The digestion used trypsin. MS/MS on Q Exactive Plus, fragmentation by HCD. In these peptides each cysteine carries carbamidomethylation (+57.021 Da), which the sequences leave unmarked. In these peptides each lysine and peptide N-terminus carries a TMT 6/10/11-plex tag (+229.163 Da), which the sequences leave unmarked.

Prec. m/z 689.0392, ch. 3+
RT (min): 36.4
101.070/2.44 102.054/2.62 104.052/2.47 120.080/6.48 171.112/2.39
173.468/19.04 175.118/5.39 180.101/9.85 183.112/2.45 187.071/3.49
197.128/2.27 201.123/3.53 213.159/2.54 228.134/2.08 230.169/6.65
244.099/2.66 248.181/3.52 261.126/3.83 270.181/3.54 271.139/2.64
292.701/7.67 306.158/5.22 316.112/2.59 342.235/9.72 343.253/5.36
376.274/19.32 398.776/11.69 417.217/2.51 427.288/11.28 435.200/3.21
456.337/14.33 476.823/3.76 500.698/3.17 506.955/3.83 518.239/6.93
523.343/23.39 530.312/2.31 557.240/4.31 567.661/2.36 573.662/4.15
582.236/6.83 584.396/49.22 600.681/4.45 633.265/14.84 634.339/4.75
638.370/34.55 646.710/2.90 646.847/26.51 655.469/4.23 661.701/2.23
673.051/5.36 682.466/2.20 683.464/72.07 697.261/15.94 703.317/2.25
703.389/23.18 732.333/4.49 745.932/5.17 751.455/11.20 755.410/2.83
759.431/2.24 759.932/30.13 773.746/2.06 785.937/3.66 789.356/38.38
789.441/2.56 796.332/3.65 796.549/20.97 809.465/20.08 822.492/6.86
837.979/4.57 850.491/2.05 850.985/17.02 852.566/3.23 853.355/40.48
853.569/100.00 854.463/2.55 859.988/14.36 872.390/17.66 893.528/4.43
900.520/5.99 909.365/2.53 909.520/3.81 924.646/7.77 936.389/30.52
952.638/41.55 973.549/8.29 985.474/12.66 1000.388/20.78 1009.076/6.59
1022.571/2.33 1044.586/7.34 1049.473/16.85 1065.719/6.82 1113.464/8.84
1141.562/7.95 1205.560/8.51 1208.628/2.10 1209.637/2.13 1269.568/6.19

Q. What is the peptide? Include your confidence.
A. LIQVLGVLM(+15.99)GVDM(+15.99)EMR (prob. 98%)

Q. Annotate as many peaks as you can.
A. 101.07 Imm-Q; 102.05 Imm-E; 104.05 Imm-M; 171.11 internal LG; 175.12 y1; 213.16 internal VL; 228.13 internal QV; 230.17 intact tag; 261.13 internal LM(+15.99); 270.18 internal VLG; 306.16 y2; 343.25 b1; 417.22 internal GVLM(+15.99); 435.20 y3; 456.34 b2; 500.70 y8++; 518.24 y4-CH4SO; 557.24 y9++; 582.24 y4; 584.40 b3; 633.27 y5-CH4SO; 655.47 a4; 683.46 b4; 697.26 y5; 732.33 y6-CH4SO; 789.36 y7-CH4SO; 796.33 y6; 796.55 b5; 853.36 y7; 853.57 b6; 924.65 a7; 936.39 y8-CH4SO; 952.64 b7; 1000.39 y8; 1049.47 y9-CH4SO; 1065.72 b8; 1113.46 y9; 1205.56 y11-CH4SO; 1269.57 y11

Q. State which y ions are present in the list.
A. y1, y2, y3, y4, y5, y6, y7, y8, y9 and y11.

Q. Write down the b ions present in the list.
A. b1, b2, b3, b4, b5, b6, b7 and b8.

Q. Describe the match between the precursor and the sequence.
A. The theoretical m/z is 689.0401, which gives an error of -1.3 ppm.

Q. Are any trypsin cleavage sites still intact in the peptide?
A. None were missed.